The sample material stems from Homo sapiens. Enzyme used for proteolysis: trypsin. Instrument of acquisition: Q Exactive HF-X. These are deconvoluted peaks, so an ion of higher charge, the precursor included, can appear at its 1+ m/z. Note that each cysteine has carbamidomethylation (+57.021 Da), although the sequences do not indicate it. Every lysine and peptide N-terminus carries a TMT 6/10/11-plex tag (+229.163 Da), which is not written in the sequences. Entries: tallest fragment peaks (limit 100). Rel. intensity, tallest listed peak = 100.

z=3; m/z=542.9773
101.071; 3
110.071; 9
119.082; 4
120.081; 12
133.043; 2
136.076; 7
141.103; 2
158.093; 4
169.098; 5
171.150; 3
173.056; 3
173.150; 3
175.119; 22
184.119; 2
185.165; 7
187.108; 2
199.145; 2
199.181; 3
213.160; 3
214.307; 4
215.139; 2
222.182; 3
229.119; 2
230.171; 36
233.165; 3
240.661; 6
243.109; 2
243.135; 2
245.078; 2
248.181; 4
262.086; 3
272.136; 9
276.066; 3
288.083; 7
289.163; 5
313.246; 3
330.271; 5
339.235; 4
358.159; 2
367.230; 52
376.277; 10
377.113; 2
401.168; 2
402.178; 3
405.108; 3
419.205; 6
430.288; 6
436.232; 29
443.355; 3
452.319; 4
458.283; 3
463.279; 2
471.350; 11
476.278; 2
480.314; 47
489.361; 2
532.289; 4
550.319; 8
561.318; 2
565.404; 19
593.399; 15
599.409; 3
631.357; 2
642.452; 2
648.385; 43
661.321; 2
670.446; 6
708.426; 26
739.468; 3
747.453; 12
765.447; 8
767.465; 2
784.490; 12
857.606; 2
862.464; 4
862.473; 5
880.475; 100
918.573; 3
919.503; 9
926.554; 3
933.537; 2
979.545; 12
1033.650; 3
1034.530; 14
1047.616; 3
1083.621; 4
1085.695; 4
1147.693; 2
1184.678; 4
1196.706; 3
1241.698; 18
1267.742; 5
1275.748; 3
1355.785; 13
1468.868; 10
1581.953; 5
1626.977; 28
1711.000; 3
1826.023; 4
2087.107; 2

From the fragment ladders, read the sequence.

The 3+ precursor at m/z 542.9773 corresponds to a neutral mass of 1625.910 Da.

From a start of water plus a proton (19.018), the y ions read from the C-terminal end:
y1 175.119: +156.101 = R
y2 289.163: +114.044 = N
y3 436.232: +147.069 = F
y5 648.385: +212.153 = possibly L/I + V
y6 747.453: +99.068 = V
y7 862.473: +115.020 = D
y8 919.503: +57.030 = G
y9 1034.530: +115.027 = D
From the last y ion up to MH+: 592.39 = a gap, not read here

b-ion series, N-terminus onward, starting at 1.007 (a proton):
b1 367.230: +366.223 = H with the terminal +229.16
b2 480.314: +113.084 = L/I
b3 593.399: +113.085 = L/I
b4 708.426: +115.027 = D
b5 765.447: +57.021 = G
b6 880.475: +115.028 = D
b7 979.545: +99.070 = V

From these steps alone: HLLDGDV[gap 212.153]FNR. L is written for L/I.

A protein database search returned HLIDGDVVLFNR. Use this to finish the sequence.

212.153: VL, 212.152 by calculation
The peptide's calculated mass is 1625.909 Da.

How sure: very strong
Annotated peaks: 175.119 (y1 +R) | 289.163 (y2 +N) | 436.232 (y3 +F) | 648.385 (y5 +VL) | 747.453 (y6 +V) | 862.473 (y7 +D) | 919.503 (y8 +G) | 1034.530 (y9 +D) | 367.230 (b1 +H) | 184.119 (b1^2+) | 480.314 (b2 +L) | 240.661 (b2^2+) | 593.399 (b3 +I) | 708.426 (b4 +D) | 765.447 (b5 +G) | 880.475 (b6 +D) | 979.545 (b7 +V) | 158.093 (y1-NH3) | 272.136 (y2-NH3) | 419.205 (y3-NH3) | 532.289 (y4-NH3) | 631.357 (y5-NH3) | 862.464 (b6-H2O) | 339.235 (a1) | 452.319 (a2) | 565.404 (a3) | 171.150 (int(VV-CO)) | 173.056 (int(DG)) | 185.165 (int(VL-CO)) | 199.145 (int(VV)) | 213.160 (int(VL)) | 229.119 (int(ID)) | 288.083 (int(DGD)) | 401.168 (int(IDGD)) | 110.071 (immonium H) | 120.081 (immonium F) | 230.171 (tag ion)